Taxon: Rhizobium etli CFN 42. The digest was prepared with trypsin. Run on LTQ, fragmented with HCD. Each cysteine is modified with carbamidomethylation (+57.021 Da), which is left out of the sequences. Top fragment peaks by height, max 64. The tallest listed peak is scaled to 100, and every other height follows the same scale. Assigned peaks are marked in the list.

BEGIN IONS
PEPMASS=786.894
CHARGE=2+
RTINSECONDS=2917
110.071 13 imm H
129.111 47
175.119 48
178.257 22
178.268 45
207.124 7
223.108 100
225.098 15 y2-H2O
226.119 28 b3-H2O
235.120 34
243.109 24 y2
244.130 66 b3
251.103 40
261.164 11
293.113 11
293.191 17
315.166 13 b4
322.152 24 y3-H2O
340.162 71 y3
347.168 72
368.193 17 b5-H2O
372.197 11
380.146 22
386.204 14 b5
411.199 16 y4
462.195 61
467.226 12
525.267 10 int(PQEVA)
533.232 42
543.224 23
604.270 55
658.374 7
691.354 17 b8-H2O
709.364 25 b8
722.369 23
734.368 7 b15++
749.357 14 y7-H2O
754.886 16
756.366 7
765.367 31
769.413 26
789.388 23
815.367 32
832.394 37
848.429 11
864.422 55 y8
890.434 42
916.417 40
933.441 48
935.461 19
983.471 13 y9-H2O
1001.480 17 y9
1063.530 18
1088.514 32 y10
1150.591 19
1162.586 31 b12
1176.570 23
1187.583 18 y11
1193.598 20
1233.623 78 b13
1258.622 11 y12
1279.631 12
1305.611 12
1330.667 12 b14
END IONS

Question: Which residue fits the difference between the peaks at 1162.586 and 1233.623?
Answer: The gap comes to 71.037. The residue that fits is alanine (A), residue mass 71.037.

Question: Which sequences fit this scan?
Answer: GSVAAVSHPQEVAPHS (prob. 99%)

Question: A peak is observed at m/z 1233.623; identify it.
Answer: At m/z 1233.623 the ion is b13, which denotes the first 13 residues (GSVAAVSHPQEVA), charge 1+.

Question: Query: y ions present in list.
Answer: y2, y3, y4, y8, y9, y10, y11 and y12.

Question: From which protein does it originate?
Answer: Probable transcriptional regulator protein, LacI family (RHE_CH02066, Q2K8I6), residues 336 to 351.

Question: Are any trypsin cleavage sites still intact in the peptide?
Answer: Zero missed sites.